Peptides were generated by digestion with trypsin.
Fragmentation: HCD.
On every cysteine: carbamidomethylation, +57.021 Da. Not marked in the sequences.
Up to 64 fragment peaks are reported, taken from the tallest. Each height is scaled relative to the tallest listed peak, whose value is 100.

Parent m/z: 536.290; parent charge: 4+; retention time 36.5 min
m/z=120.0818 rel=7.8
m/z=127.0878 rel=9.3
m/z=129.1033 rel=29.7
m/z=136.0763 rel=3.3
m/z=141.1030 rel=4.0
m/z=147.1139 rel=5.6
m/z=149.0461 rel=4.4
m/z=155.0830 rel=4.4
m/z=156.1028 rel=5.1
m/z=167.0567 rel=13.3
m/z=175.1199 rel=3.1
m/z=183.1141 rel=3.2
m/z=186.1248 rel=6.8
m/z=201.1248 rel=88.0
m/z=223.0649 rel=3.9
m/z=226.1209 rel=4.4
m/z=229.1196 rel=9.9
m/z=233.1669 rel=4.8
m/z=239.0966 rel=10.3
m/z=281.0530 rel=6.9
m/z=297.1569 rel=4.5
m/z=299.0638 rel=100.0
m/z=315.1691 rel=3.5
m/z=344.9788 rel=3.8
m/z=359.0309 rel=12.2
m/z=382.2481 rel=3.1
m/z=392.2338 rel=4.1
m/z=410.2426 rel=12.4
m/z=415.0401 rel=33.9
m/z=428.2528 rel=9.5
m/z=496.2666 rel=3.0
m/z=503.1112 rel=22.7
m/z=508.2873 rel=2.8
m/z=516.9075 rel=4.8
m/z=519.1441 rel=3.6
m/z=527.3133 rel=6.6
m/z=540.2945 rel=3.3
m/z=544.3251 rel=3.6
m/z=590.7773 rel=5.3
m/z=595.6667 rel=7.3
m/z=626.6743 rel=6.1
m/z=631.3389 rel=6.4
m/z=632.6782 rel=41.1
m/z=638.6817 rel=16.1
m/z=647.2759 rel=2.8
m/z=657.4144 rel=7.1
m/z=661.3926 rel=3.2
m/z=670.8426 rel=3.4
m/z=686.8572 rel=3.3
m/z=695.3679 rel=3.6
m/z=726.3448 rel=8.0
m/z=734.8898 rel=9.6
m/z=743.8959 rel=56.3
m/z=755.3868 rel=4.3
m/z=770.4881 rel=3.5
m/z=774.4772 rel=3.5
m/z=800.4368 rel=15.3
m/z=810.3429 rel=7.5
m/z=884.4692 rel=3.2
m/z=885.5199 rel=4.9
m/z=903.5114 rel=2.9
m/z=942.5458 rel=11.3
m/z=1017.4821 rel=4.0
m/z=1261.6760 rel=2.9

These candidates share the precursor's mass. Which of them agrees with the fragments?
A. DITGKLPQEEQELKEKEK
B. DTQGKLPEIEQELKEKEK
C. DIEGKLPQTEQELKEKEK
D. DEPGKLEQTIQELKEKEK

Answer: C
For the b and y ions, the match counts are 6 for A, 4 for B, 12 for C and 4 for D.

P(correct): 99%
Marked peaks:
201.1248: a2
743.8959: y12²⁺
129.1033: y1-H2O
638.6817: y16³⁺
800.4368: y13²⁺
229.1196: b2
734.8898: y12-H2O²⁺
428.2528: int. IEGK
595.6667: y15³⁺
631.3389: y10²⁺
147.1139: y1
297.1569: int. EGK-H2O
695.3679: y11²⁺
774.4772: y6
315.1691: int. EGK
686.8572: y11-NH3²⁺
661.3926: y5
496.2666: y12³⁺
1261.6760: y10